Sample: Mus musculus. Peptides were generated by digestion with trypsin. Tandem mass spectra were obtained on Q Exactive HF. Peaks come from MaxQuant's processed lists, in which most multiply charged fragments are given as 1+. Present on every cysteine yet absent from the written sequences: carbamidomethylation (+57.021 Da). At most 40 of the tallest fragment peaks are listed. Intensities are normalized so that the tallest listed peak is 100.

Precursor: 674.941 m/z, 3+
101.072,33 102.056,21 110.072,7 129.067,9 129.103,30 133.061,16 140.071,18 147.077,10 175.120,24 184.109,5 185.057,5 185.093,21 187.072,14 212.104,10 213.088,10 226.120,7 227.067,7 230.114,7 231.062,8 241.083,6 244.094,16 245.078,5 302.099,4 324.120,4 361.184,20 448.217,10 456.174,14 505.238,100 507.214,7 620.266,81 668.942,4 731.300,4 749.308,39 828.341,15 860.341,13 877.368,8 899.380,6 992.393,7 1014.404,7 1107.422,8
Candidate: QTEDKQDADDQEN(+0.98)GSGER, probability 0.99
Modifications: deamidation on N13
Share of listed intensity explained: 78%
Bonds covered: 11 of 17
Source protein: Guanine nucleotide-binding protein-like 3 (Gnl3, Q8CI11)
Residues: 471-488
Species: Mus musculus
Observed mass: 2021.801 Da
Assigned peaks: 175.120 y1; 361.184 y3; 448.217 y4; 505.238 y5; 620.266 y6; 749.308 y7; 877.368 y8; 992.393 y9; 1107.422 y10; 230.114 b2; 860.341 b16^2+; 731.300 y7-H2O; 212.104 b2-H2O; 213.088 b2-NH3; 456.174 b4-H2O; 828.341 b7-NH3; 899.380 b8-NH3; 1014.404 b9-NH3; 507.214 b9-H2O^2+; 101.072 a1; 668.942 precursor-H2O^3+; 187.072 internal-DA; 227.067 internal-ED-H2O; 231.062 internal-DD; 244.094 internal-QD; 245.078 internal-ED; 302.099 internal-DAD; 102.056 immonium E